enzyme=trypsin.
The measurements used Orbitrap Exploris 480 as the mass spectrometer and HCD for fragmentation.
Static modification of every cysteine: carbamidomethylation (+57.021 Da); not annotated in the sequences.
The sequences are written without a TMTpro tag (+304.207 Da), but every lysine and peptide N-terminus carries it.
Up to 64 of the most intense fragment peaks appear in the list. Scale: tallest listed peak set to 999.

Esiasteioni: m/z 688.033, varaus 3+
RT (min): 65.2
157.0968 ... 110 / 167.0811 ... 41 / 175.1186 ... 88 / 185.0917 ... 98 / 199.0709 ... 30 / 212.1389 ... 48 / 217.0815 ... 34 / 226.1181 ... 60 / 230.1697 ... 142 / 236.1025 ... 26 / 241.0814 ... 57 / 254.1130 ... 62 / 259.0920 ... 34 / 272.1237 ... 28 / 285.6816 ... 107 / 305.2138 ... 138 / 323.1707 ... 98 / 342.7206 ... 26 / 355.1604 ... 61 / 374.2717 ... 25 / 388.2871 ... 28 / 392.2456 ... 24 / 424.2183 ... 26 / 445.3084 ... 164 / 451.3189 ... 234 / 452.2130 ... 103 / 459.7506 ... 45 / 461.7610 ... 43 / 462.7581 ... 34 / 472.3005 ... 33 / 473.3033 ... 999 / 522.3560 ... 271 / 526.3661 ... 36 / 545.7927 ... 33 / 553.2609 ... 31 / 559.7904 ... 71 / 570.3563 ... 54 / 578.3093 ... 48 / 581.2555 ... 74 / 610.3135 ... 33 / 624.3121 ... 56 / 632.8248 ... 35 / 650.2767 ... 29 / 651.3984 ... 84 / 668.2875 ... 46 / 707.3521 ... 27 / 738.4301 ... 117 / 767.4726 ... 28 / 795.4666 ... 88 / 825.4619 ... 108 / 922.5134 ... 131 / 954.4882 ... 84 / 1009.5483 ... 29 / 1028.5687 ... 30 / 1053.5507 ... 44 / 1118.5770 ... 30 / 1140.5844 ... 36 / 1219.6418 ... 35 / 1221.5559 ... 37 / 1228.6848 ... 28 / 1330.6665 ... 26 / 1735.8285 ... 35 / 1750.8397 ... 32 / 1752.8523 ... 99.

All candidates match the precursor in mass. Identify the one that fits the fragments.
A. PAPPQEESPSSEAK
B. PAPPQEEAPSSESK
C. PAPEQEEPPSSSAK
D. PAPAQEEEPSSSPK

A, peptide PAPPQEESPSSEAK.

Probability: 0.99
Peaks accounted for: 451.3189: y1 | 522.3560: y2 | 651.3984: y3 | 738.4301: y4 | 825.4619: y5 | 922.5134: y6 | 461.7610: y6^2 | 1009.5483: y7 | 473.3033: b2 | 570.3563: b3 | 795.4666: b5 | 1053.5507: b7 | 1140.5844: b8 | 374.2717: a1 | 445.3084: a2 | 767.4726: a5 | 157.0968: int(SP-28) | 167.0811: int(SP-18) | 185.0917: int(SP) | 199.0709: int(ES-18) | 217.0815: int(ES) | 226.1181: int(PQ) | 241.0814: int(EE-18) | 254.1130: int(SPS-18) | 259.0920: int(EE) | 272.1237: int(SPS) | 323.1707: int(PPQ) | 355.1604: int(PQE) | 452.2130: int(PPQE) | 581.2555: int(PPQEE) | 668.2875: int(PPQEES) | 305.2138: intact tag